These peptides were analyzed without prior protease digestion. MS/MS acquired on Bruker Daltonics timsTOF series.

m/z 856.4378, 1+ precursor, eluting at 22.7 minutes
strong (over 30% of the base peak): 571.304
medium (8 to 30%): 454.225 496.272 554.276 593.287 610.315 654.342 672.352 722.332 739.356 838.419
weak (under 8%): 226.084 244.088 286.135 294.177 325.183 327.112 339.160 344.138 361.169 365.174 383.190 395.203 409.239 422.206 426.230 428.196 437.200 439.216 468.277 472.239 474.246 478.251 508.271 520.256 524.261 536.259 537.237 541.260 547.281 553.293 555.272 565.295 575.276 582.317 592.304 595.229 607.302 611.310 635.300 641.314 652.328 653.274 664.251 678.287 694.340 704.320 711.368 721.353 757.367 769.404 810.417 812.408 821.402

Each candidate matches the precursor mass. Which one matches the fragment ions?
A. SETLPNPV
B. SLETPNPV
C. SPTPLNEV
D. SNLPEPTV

C
Ion types: b and y; matched: 3 for A, 3 for B, 9 for C and 3 for D.

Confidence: 99%
Peak annotations: 361.17 y3; 571.30 y5; 672.35 y6; 769.40 y7; 286.14 b3; 383.19 b4; 496.27 b5; 610.32 b6; 739.36 b7; 553.29 y5-18; 554.28 y5-17; 654.34 y6-18; 592.30 b6-18; 593.29 b6-17; 721.35 b7-18; 722.33 b7-17; 468.28 a5; 582.32 a6; 711.37 a7; 838.42 prec-18; 226.08 int NE-18; 244.09 int NE; 325.18 int PLN; 409.24 int PTPL; 426.23 int TPLN; 454.23 int PLNE; 652.33 int PTPLNE; 555.27 y5-17 iso1; 611.31 b6 iso1